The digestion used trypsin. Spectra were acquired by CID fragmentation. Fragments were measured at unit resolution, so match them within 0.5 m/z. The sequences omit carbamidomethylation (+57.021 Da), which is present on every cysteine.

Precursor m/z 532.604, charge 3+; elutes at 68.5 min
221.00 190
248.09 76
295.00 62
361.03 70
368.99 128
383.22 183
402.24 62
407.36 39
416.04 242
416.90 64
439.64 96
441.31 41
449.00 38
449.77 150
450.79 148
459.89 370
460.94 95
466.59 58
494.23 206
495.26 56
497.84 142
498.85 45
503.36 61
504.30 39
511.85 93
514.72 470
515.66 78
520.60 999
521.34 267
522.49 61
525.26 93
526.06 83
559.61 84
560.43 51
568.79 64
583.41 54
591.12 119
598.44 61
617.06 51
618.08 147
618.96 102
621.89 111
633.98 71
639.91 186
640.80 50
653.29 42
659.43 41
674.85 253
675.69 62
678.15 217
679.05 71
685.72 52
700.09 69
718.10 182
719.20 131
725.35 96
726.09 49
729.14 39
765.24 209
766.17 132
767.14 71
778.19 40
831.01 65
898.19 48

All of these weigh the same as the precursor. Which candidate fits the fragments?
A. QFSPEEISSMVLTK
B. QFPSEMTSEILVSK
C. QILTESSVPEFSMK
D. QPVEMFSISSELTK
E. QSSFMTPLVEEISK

A, namely QFSPEEISSMVLTK. b and y ions matched: 13 for A, 4 for B, 3 for C, 3 for D and 1 for E.

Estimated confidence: very strong, 99%
Assigned peaks: 459.89 (b8²⁺ or b4) | 674.85 (b12²⁺) | 416.04 (b7²⁺) | 678.15 (y6) | 765.24 (y7) | 494.23 (b9-H2O²⁺) | 383.22 (y7²⁺) | 718.10 (b6) | 618.08 (b11²⁺) | 766.17 (y7 M+1) | 591.12 (y5) | 439.64 (y8²⁺) | 725.35 (b13²⁺ or y13-H2O²⁺) | 559.61 (b10-H2O²⁺ or y10-H2O²⁺) | 679.05 (y6 M+1) | 361.03 (y3) | 700.09 (b6-H2O) | 617.06 (y11²⁺)